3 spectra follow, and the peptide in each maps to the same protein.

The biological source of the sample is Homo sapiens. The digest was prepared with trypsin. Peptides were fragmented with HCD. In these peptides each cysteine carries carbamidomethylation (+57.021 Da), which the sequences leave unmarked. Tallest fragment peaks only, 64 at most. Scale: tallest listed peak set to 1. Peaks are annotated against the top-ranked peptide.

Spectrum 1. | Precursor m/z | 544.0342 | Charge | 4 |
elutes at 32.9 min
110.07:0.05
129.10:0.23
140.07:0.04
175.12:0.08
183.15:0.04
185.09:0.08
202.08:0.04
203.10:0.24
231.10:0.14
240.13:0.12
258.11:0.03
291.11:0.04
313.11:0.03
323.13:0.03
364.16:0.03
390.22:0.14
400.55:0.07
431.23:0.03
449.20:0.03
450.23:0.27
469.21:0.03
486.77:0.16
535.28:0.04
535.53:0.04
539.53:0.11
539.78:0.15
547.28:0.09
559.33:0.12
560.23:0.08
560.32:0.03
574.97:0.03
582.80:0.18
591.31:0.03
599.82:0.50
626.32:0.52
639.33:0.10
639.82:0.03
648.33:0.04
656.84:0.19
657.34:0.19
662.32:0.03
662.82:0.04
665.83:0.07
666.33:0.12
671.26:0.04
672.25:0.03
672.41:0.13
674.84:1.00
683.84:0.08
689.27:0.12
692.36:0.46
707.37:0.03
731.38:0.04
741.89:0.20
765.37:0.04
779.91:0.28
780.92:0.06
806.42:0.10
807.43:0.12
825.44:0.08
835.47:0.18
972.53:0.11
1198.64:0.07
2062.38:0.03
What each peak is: 175.12: y1, 765.37: y6, 547.28: y9(2+), 582.80: y10(2+), 626.32: y11(2+), 674.84: y12(2+), 450.23: y12(3+), 731.38: y13(2+), 779.91: y14(2+), 639.33: y17(3+), 825.44: b7, 591.31: b11(2+), 665.83: y12-H2O(2+), 666.33: y12-NH3(2+), 240.13: b2-H2O, 469.21: b4-H2O, 807.43: b7-H2O, 539.53: parent-H2O(4+), 539.78: parent-NH3(4+), 185.09: internal PS
Candidates, best first: {"EKNDKPLPSATARPNTFMR": "99%"}

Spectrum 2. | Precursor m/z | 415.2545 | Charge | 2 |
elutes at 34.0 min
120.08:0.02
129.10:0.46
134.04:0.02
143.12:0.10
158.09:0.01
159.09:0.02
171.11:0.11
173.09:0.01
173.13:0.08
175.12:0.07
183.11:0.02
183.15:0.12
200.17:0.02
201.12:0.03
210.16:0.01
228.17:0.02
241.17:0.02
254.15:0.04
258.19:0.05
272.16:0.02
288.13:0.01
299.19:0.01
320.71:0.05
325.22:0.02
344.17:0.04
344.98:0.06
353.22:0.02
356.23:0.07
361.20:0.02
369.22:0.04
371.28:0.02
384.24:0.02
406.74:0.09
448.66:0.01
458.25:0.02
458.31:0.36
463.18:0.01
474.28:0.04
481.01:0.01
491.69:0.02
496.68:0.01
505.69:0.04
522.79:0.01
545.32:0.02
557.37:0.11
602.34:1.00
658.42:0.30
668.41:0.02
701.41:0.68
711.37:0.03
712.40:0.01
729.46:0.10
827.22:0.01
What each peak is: 175.12: y1, 361.20: y2, 474.28: y3, 545.32: y4, 602.34: y5, 701.41: y6, 228.17: b2, 356.23: b4, 158.09: y1-NH3, 344.17: y2-NH3, 210.16: b2-H2O, 200.17: a2, 406.74: parent-NH3(2+), 159.09: imm. W
Candidates, best first: {"KVGALWR": "99%"}

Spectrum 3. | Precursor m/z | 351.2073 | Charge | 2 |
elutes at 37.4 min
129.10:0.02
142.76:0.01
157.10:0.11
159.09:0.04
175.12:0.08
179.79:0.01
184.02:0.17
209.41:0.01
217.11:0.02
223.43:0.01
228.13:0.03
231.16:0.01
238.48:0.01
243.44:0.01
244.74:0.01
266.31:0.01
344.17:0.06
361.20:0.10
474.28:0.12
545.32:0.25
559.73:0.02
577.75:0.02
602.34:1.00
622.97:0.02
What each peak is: 175.12: y1, 361.20: y2, 474.28: y3, 545.32: y4, 602.34: y5, 157.10: b2, 228.13: b3, 344.17: y2-NH3, 129.10: a2, 159.09: imm. W
Candidates, best first: {"VGALWR": "99%"}

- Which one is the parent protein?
  Eukaryotic translation initiation factor 4 gamma 3 (EIF4G3, O43432).